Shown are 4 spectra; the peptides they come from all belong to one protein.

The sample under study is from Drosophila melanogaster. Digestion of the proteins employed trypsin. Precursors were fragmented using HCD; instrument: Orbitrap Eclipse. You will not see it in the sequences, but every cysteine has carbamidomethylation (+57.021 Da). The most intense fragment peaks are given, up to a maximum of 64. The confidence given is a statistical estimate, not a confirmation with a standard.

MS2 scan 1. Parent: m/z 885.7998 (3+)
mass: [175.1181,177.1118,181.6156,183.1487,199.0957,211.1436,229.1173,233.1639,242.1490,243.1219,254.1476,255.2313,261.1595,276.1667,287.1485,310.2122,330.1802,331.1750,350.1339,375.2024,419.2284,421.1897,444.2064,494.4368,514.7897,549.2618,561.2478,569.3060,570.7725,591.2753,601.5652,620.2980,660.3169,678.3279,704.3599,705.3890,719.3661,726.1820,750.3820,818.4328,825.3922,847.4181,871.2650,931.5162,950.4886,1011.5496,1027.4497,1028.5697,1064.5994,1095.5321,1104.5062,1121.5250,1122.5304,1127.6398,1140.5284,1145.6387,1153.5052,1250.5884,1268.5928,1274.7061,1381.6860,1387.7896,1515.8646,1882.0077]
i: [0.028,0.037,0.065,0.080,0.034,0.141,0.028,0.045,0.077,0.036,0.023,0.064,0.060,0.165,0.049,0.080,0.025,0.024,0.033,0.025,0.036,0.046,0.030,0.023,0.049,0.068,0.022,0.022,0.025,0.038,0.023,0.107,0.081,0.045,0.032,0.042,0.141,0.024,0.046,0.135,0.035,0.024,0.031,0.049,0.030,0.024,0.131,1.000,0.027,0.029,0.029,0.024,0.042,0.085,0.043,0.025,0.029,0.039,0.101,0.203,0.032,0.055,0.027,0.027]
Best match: FLCASVFSDLQIFVPLVVASADTR (very strong)
Annotated peaks: 175.12: y(1), 183.15: internal PL-CO, 211.14: internal PL, 229.12: internal DL, 233.16: a(2), 242.15: internal LQ, 261.16: b(2), 276.17: y(2), 310.21: internal VPL, 350.13: internal FSD, 421.19: b(3), 444.21: internal SDLQ, 514.79: y(10)++, 549.26: y(5), 561.25: b(5)-H2O, 620.30: y(6), 660.32: b(6)-H2O, 678.33: b(6), 719.37: y(7), 818.43: y(8), 825.39: b(7), 931.52: y(9), 1011.55: y(10)-NH3, 1027.45: b(9), 1028.57: y(10), 1122.53: b(10)-H2O, 1127.64: y(11), 1140.53: b(10), 1250.59: b(11)-H2O, 1268.59: b(11), 1274.71: y(12), 1381.69: b(12), 1387.79: y(13), 1515.86: y(14)

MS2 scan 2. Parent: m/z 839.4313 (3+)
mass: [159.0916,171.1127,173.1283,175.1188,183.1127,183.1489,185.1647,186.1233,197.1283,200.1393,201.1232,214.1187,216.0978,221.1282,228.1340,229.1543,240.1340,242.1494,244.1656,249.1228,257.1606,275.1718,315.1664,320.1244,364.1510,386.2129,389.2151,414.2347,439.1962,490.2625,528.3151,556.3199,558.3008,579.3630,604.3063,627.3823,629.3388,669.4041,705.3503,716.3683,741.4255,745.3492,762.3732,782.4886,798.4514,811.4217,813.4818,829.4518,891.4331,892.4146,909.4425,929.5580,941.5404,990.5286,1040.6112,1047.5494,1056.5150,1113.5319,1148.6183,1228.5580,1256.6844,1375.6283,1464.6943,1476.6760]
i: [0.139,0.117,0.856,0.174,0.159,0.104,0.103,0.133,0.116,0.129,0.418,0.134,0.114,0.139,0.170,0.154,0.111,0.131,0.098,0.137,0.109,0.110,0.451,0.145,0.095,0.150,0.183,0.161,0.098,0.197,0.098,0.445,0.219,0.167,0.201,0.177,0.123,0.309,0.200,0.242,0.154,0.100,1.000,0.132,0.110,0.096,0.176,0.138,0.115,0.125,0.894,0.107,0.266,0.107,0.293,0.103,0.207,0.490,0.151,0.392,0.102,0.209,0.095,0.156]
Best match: SINVTKGLQVTFDGFFGTNTNQK (very strong)
Annotated peaks: 171.11: internal GL, 173.13: a(2), 183.11: b(2)-H2O, 186.12: internal KG, 200.14: internal IN-CO, 201.12: b(2), 214.12: internal NV, 216.10: internal TN, 221.13: internal TF-CO, 228.13: internal IN, 242.15: internal LQ, 249.12: internal TF, 257.16: y(2)-H2O, 275.17: y(2), 315.17: b(3), 320.12: internal FDG, 364.15: internal TFD, 389.22: y(3), 414.23: b(4), 490.26: y(4), 604.31: y(5), 705.35: y(6), 745.35: y(7)-NH3, 762.37: y(7), 813.48: b(8), 891.43: y(8)-H2O, 892.41: y(8)-NH3, 909.44: y(8), 941.54: b(9), 1040.61: b(10), 1056.52: y(9), 1113.53: y(10), 1228.56: y(11), 1375.63: y(12), 1476.68: y(13)

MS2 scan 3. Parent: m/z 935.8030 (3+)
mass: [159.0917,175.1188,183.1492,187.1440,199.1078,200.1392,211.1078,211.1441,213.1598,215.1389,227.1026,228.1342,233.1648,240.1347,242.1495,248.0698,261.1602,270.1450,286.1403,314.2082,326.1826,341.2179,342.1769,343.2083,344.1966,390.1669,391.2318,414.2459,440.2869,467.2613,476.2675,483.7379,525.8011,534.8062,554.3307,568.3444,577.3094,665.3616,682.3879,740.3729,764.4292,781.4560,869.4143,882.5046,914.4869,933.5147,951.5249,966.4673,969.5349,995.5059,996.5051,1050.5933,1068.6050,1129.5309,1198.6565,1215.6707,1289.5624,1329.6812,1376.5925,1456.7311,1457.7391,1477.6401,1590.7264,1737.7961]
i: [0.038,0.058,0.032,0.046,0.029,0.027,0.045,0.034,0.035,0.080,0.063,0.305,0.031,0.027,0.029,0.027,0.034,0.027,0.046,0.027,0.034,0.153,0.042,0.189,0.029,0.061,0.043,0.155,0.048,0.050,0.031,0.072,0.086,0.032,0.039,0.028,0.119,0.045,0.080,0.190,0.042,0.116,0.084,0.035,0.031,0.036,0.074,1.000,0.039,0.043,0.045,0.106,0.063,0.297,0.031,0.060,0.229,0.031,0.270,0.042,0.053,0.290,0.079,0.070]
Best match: VQIVQNVTSVFLTSCYPEYYAPAR (very strong)
Annotated peaks: 175.12: y(1), 187.14: internal LT-CO, 199.11: internal PE-CO, 200.14: a(2), 211.11: b(2)-NH3, 213.16: internal IV, 215.14: internal LT, 227.10: internal PE, 228.13: b(2), 233.16: internal FL-CO, 240.13: internal APA, 242.15: internal QI, 248.07: internal SC, 261.16: internal FL, 326.18: y(3)-NH3, 341.22: b(3), 342.18: internal VQN, 343.21: y(3), 390.17: internal YPE, 414.25: y(4), 440.29: b(4), 483.74: y(8)++, 568.34: b(5), 577.31: y(5), 665.36: b(6)-NH3, 682.39: b(6), 740.37: y(6), 764.43: b(7)-NH3, 781.46: b(7), 869.41: y(7), 882.50: b(8), 951.52: b(9)-H2O, 966.47: y(8), 969.53: b(9), 1050.59: b(10)-H2O, 1068.61: b(10), 1129.53: y(9), 1198.66: b(11)-NH3, 1215.67: b(11), 1289.56: y(10), 1376.59: y(11), 1477.64: y(12), 1590.73: y(13), 1737.80: y(14)

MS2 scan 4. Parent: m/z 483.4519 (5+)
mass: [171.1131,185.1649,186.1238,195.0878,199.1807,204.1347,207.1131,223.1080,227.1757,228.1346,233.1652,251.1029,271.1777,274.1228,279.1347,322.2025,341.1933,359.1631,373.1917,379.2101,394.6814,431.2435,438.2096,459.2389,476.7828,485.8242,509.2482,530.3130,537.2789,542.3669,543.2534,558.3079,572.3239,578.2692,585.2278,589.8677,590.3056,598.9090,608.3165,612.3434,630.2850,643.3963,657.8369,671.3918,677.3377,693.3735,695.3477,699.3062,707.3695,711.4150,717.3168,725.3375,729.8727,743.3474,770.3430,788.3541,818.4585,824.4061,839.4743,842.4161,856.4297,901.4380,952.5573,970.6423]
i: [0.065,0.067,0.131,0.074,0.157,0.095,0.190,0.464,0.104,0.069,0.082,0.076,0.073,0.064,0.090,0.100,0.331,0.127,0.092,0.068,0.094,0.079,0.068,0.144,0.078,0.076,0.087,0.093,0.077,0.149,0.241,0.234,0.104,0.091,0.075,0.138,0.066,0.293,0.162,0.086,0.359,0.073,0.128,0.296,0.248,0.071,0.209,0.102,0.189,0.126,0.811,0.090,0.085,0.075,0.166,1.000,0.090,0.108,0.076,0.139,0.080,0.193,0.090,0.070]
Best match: VAAHGTASFLGKLCVIASSSDHGK (very strong)
Annotated peaks: 171.11: b(2), 186.12: y(2)-H2O, 195.09: internal HG, 204.13: y(2), 274.12: internal LC, 341.19: y(3), 359.16: y(7)++, 373.19: internal LCV, 379.21: b(4), 394.68: y(8)++, 438.21: y(4)-H2O, 459.24: internal GKLC, 537.28: b(6), 543.25: y(5), 590.31: b(7)-H2O, 608.32: b(7), 630.29: y(6), 677.34: b(8)-H2O, 695.35: b(8), 699.31: y(7)-H2O, 707.37: b(14)++, 717.32: y(7), 729.87: y(14)++, 770.34: y(8)-H2O, 788.35: y(8), 824.41: b(9)-H2O, 842.42: b(9), 901.44: y(9)

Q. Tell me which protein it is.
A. Proteasome-associated protein ECM29 homolog (CG8858, Q9V677).